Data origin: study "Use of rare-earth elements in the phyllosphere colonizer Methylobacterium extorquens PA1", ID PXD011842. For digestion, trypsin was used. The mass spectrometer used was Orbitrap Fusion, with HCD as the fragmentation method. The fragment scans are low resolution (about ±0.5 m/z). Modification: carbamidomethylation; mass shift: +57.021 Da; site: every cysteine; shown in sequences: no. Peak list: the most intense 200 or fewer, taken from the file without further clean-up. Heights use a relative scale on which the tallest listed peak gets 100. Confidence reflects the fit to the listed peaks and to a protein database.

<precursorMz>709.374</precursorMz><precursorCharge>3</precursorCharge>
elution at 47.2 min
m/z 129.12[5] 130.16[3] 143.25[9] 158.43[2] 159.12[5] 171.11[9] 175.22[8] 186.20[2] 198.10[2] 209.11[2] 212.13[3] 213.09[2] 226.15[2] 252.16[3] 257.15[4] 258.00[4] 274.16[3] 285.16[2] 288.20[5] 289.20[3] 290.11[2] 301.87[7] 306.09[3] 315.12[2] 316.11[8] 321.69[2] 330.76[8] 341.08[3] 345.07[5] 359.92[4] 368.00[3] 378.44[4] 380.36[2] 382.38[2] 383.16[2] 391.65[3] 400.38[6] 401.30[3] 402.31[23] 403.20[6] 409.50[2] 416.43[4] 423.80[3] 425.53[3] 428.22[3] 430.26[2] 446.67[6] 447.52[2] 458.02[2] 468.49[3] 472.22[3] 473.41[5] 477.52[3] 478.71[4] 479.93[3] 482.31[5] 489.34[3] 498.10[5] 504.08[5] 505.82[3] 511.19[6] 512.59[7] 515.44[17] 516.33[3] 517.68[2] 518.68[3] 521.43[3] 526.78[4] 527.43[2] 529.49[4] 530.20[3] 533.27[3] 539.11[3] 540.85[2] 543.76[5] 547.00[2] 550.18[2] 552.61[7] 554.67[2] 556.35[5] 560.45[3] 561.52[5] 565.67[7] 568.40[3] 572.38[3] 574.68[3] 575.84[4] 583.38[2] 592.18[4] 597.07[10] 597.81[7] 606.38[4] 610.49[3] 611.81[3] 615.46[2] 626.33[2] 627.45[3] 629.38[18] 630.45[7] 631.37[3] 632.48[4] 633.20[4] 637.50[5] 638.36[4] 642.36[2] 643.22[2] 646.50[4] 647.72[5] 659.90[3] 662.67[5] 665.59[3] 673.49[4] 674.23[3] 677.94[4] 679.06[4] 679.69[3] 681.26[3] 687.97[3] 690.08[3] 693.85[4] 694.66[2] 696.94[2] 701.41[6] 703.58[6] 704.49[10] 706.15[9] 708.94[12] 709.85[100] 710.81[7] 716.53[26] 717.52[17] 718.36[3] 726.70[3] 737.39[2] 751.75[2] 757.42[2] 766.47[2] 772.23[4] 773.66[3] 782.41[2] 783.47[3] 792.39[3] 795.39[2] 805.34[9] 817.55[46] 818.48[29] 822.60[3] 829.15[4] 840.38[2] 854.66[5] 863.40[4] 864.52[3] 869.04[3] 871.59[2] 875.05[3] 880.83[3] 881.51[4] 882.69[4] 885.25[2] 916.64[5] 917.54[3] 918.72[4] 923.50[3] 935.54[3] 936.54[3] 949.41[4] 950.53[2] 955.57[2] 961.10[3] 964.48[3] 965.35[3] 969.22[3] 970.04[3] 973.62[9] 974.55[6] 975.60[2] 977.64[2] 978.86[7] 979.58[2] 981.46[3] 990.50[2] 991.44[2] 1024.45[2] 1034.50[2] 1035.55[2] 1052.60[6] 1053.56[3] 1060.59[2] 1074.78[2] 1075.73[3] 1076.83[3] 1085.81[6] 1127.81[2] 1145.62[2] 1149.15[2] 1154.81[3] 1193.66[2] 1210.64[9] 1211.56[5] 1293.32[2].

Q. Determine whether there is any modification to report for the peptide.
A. No modifications to list.

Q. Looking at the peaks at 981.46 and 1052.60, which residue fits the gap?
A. The difference is 71.14, which corresponds to alanine (A), residue mass 71.04.

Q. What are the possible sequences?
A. AVMVVHNETATGVTSNIGAVR (0.99)

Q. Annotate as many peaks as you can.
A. 175.22 y1, 402.31 y4, 515.44 y5, 629.38 y6, 716.53 y7, 817.55 y8, 916.64 y9, 973.62 y10, 1145.62 y12, 978.86 y19++, 171.11 b2, 637.50 b6, 981.46 b9, 1052.60 b10, 526.78 b10++, 1210.64 b12, 706.15 b14++, 482.31 b5-H2O, 646.50 b13-H2O++, 143.25 a2, 703.58 p-H2O+++, 403.20 y4 isotope, 516.33 y5 isotope, 630.45 y6 isotope, 818.48 y8 isotope, 917.54 y9 isotope, 974.55 y10 isotope, 1053.56 b10 isotope, 1211.56 b12 isotope